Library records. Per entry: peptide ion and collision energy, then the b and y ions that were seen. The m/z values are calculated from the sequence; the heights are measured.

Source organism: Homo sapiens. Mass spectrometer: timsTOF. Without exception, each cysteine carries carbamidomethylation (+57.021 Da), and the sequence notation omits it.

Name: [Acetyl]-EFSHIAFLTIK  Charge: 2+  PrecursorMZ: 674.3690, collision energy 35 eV
260.20 (0.32) (y2)
361.24 (0.26) (y3)
474.33 (0.70) (y4)
543.22 (0.50) (b4)
621.40 (0.13) (y5)
656.30 (0.41) (b5)
692.43 (0.65) (y6)
727.34 (0.29) (b6)
805.52 (1.00) (y7)
874.41 (0.18) (b7)
942.58 (0.36) (y8)
987.49 (0.29) (b8)
1029.61 (0.15) (y9)
1088.54 (0.38) (b9)
1176.68 (0.19) (y10)

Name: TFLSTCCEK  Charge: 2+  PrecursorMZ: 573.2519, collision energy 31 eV
249.12 (0.34) (b2)
362.21 (0.17) (b3)
436.19 (0.17) (y3)
449.24 (0.16) (b4)
550.29 (0.15) (b5)
596.22 (0.27) (y4)
697.26 (0.45) (y5)
784.30 (1.00) (y6)
897.38 (0.72) (y7)
1044.45 (0.14) (y8)

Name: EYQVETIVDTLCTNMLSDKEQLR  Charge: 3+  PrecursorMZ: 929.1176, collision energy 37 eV
293.11 (0.53) (b2)
416.26 (0.48) (y3)
421.17 (0.75) (b3)
520.24 (0.86) (b4)
649.28 (0.45) (b5)
667.84 (0.61) (y11^2)
747.86 (0.54) (y12^2)
750.33 (0.76) (b6)
788.43 (0.28) (y6)
804.40 (0.73) (y13^2)
854.92 (0.59) (y14^2)
863.41 (0.66) (b7)
875.46 (0.60) (y7)
912.43 (0.77) (y15^2)
961.97 (0.47) (y16^2)
962.48 (1.00) (b8)
1018.51 (0.38) (y17^2)
1069.04 (1.00) (y18^2)
1077.51 (0.37) (b9)
1119.58 (0.19) (y9)
1133.56 (0.64) (y19^2)
1183.09 (0.92) (y20^2)
1247.12 (0.35) (y21^2)
1328.65 (0.39) (y22^2)

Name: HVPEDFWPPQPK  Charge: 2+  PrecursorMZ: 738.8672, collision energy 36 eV
237.13 (0.87) (b2)
244.17 (0.33) (y2)
463.23 (1.00) (b4)
566.33 (0.81) (y5)
578.26 (0.42) (b5)
725.33 (0.61) (b6)
752.41 (0.29) (y6)
899.48 (0.50) (y7)
911.40 (0.25) (b7)
1008.46 (0.28) (b8)
1105.51 (0.66) (b9)
1143.55 (0.19) (y9)
1233.57 (0.35) (b10)
1240.60 (0.71) (y10)
1339.67 (0.21) (y11)

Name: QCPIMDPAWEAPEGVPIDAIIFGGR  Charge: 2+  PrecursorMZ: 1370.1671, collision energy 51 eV
289.16 (1.00) (y3)
436.23 (0.62) (y4)
733.44 (0.66) (y7)
745.30 (0.63) (b6)
848.46 (0.31) (y8)
1058.60 (0.83) (y10)
1214.69 (0.50) (y12)
1228.51 (0.39) (b10)
1440.78 (0.33) (y14)
1681.73 (0.54) (b15)

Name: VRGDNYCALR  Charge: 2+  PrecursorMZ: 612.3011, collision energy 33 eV
428.23 (0.93) (b4)
542.27 (0.90) (b5)
682.33 (0.50) (y5)
705.33 (0.89) (b6)
796.38 (1.00) (y6)
936.40 (0.39) (b8)
968.43 (0.33) (y8)
1049.48 (0.52) (b9)